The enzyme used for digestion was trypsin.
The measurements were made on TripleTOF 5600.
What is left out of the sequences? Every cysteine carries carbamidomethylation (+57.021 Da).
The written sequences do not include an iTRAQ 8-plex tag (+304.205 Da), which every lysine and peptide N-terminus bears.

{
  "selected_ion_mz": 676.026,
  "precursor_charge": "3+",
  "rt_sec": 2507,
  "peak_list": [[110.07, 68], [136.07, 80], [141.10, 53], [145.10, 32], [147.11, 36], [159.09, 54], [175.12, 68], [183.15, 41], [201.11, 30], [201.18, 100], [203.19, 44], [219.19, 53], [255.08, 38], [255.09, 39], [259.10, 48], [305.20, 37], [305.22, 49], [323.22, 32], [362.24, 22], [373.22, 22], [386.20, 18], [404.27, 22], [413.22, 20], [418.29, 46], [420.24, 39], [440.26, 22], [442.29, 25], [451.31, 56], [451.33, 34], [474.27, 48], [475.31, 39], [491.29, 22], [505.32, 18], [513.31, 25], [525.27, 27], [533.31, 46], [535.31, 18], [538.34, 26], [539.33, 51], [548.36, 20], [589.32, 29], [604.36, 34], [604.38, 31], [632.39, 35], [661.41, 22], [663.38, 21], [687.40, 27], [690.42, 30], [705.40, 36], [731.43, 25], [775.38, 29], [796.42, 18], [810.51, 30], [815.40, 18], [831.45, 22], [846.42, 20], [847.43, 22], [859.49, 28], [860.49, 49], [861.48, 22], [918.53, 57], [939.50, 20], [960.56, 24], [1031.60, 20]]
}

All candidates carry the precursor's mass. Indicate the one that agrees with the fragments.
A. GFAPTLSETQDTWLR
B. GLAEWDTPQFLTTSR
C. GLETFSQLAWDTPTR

(C)

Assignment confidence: 99%
Fragment annotation: y1 175.12, y3 373.22, y4 474.27, y6 775.38, y7 846.42, b1 362.24, b2 475.31, b3 604.36, b4 705.40, b6 939.50, b4-H2O 687.40, immonium W 159.09